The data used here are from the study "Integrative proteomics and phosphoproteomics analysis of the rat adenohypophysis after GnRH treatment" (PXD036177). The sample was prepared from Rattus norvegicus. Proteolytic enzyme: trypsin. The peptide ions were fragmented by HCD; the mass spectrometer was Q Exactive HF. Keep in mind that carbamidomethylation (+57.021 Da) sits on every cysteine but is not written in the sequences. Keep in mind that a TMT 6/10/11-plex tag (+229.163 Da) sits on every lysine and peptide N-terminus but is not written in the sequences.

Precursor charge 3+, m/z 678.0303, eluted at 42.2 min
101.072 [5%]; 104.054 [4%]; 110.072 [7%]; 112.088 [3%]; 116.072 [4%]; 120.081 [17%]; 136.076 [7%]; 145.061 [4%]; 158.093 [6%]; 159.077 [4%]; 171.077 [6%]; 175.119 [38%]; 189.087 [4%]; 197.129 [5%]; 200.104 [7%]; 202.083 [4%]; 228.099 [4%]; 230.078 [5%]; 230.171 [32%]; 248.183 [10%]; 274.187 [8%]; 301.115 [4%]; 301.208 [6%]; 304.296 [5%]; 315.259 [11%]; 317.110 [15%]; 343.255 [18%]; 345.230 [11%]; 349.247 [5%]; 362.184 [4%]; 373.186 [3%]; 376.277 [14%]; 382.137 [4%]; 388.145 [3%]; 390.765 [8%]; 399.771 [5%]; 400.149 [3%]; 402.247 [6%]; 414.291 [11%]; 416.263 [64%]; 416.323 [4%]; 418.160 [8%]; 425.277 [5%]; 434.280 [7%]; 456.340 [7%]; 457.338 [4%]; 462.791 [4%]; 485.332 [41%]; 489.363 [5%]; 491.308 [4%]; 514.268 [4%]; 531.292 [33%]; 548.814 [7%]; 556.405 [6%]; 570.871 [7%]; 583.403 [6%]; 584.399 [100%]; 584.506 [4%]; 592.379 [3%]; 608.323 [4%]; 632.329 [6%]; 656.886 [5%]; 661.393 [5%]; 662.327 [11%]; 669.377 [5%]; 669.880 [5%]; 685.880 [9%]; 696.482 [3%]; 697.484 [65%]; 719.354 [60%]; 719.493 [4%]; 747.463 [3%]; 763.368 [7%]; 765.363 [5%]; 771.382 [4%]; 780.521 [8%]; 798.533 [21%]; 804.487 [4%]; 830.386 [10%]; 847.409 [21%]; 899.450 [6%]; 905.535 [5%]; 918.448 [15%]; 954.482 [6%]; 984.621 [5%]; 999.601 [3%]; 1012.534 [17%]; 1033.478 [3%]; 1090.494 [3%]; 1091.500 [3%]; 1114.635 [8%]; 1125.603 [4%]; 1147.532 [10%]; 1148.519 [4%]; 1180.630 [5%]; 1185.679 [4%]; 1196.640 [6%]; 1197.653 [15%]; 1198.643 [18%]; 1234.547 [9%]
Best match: AIAVLTSGGDAQGMN(deam)AAVR (confident, 99%)
Mods: deamidation on N15
Formula: C82[13C]4H147N24[15N]O29S
Explained intensity: 65%
Bond coverage: 18 of 18
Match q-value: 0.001
Measured neutral mass: 2031.069 Da
Order not fixed by the main ion series: none
Assigned peaks:
- 584.399: b4
- 697.484: b5
- 416.263: y4
- 719.354: y7
- 485.332: b3
- 175.119: y1
- 531.292: y5
- 230.171: cleaved tag
- 798.533: b6
- 847.409: y8
- 918.448: y9
- 317.110: int. SGGD
- 345.230: y3
- 414.291: b2
- 662.327: y6
- 830.386: y8-17
- 1147.532: y12
- 1234.547: y13
- 1114.635: b10
- 780.521: b6-18
- 274.187: y2
- 200.104: int. AQ
- 301.208: b1
- 556.405: a4
- 158.093: y1-17
- 171.077: int. TS-18
- 230.078: int. GGD
- 101.072: imm(Q)
- 765.363: y16-18(2+)
- 189.087: int. TS
- 145.061: int. SG
- 301.115: int. GGDA
- 202.083: int. SGG
- 104.054: imm(M)
- 457.338: a3
- 514.268: y5-17
- 1185.679: b11
- 1091.500: y11 isotope
- 1090.494: y11
- 112.088: imm(R-17)
- 999.601: b9
- 1033.478: y10